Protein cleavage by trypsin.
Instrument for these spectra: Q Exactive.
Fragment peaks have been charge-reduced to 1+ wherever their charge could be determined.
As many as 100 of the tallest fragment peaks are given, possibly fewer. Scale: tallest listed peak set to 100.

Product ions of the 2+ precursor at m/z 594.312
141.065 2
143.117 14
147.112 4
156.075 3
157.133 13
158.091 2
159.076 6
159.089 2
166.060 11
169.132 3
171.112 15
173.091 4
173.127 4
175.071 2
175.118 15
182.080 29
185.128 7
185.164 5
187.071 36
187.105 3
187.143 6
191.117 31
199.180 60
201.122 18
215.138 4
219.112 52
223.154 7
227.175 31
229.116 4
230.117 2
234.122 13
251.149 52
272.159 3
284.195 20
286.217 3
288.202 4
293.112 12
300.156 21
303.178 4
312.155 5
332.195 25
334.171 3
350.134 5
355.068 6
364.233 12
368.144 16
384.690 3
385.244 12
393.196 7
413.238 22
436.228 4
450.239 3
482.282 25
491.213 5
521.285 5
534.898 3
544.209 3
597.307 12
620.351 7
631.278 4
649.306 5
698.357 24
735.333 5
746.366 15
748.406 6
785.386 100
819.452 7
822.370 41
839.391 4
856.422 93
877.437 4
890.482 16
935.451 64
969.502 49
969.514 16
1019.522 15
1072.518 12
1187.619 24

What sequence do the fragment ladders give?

Precursor: m/z 594.312; charge: 2+; neutral mass: 1186.609 Da.

y series, read from the C-terminus, beginning at water plus a proton (19.018):
y1 175.118: +156.100 = R
y2 288.202: +113.084 = L/I
y4 482.282: +194.080 = possibly G + H
y5 597.307: +115.025 = D
y6 698.357: +101.050 = T
y7 785.386: +87.029 = S
y8 856.422: +71.036 = A
y9 969.514: +113.092 = L/I
What remains between the final y ion and the whole peptide (MH+)? 218.10 = possibly A + F

From the N-terminus, the b series, with one proton (1.007) as its origin:
b2 219.112: +218.105 = possibly A + F
b3 332.195: +113.083 = L/I

So far the sequence reads <gap 218.105>LASTD<gap 194.080>LR, with masses in place of the unread parts. L is written for L/I.

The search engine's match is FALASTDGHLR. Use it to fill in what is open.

218.105 = FA (calculated 218.106)
194.080 = GH (calculated 194.080)
Its calculated mass is 1186.609 Da, and the precursor gives 1186.609.

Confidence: 0.99
Annotated peaks: y7 at 785.386, y8 at 856.422, b2 at 219.112, a2 at 191.117, y4 at 482.282, b3 at 332.195, prec at 1187.619, y6 at 698.357, y9 at 969.514, y1 at 175.118, y5 at 597.307, y7^2 at 393.196, y2 at 288.202, y8-17 at 839.391, int LAS at 272.159, y1-17 at 158.091